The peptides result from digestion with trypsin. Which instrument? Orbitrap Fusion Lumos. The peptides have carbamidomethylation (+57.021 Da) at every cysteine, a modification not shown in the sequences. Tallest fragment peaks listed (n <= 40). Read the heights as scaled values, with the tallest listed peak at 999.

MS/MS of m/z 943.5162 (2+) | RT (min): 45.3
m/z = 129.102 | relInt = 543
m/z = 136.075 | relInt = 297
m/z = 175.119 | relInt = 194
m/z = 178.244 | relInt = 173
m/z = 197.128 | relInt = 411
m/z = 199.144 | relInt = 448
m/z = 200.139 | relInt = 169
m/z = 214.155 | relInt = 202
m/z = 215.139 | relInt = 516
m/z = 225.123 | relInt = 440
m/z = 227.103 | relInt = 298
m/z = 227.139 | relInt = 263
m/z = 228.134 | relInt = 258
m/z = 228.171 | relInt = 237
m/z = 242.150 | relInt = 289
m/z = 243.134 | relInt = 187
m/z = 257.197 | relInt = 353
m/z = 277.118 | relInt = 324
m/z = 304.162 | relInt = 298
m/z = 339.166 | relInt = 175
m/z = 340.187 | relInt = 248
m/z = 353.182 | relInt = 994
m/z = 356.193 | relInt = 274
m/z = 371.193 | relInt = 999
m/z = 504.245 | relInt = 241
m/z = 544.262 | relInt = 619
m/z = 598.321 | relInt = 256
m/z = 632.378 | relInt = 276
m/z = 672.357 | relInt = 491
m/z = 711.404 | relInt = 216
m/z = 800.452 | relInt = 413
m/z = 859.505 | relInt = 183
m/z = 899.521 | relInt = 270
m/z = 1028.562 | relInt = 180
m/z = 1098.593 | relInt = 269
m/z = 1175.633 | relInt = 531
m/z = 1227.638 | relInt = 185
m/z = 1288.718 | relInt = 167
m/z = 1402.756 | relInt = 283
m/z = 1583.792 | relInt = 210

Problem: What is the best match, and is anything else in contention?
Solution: EIQINIFEVKKPELDA
Estimated probability: 0.99
Other contenders: none found

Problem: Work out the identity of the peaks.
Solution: {"IN-CO internal": 200.139, "IQ-CO internal": 214.155, "a2": 215.139, "b2-H2O": 225.123, "PE internal": 227.103, "IN internal": 228.134, "VK internal": 228.171, "IQ internal": 242.150, "b2": 243.134, "KK internal": 257.197, "FE internal": 277.118, "PEL internal": 340.187, "b3-H2O": 353.182, "QIN internal": 356.193, "b3": 371.193, "NIFE internal": 504.245, "y5": 544.262, "b5": 598.321, "y6": 672.357, "b6": 711.404, "y7": 800.452, "y8": 899.521, "y9": 1028.562, "y10": 1175.633, "y11": 1288.718, "y12": 1402.756}